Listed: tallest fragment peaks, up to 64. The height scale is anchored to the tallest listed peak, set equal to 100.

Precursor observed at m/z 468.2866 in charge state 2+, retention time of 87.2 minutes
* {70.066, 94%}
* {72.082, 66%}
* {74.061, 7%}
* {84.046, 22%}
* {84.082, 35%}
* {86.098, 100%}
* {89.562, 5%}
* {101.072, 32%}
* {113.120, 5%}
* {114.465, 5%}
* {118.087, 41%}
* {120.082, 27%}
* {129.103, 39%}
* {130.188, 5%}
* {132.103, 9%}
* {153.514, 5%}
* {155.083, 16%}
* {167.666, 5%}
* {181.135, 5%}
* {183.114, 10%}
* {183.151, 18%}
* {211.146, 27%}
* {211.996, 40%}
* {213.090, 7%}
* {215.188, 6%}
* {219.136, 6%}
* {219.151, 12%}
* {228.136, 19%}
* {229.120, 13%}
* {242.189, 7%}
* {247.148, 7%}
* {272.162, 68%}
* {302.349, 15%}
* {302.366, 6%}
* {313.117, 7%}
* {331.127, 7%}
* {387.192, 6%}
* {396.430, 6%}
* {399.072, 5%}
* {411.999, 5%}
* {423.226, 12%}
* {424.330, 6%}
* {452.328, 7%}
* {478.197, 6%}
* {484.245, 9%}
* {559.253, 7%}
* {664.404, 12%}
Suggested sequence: KLPIPDPGV (secure)
Mods: none | Molecular formula: C44H74N10O12 | Calculated mass: 934.5488 Da | Mass error: +10.5 ppm | Matched intensity: 60% | Bonds covered: 5 of 8 | Protein match: DENN domain-containing protein 1A (DENND1A, Q8TEH3) | Position in protein: 137-145 | Organism: Homo sapiens
Fragment ions: 70.07 [Imm-P], 72.08 [Imm-V], 84.08 [Imm-K-NH3], 86.10 [Imm-L/I], 118.09 [y1+], 155.08 [internal PG], 183.15 [internal LP-CO], 211.15 [internal LP], 213.09 [internal PD], 242.19 [b2+], 272.16 [y3+], 387.19 [y4+], 423.23 [internal PIPD], 424.33 [a4+], 452.33 [b4+], 484.25 [y5+], 664.40 [b6+]

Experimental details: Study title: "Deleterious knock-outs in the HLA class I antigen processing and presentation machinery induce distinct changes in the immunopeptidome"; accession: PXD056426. organism=Homo sapiens. Recorded for this sample: strain: HAP1; material: cultured cells; extract: HLA class I immunopeptides (W6/32 immunoprecipitation). Undigested sample; no protease applied. Run on Q Exactive HF, fragmented with HCD.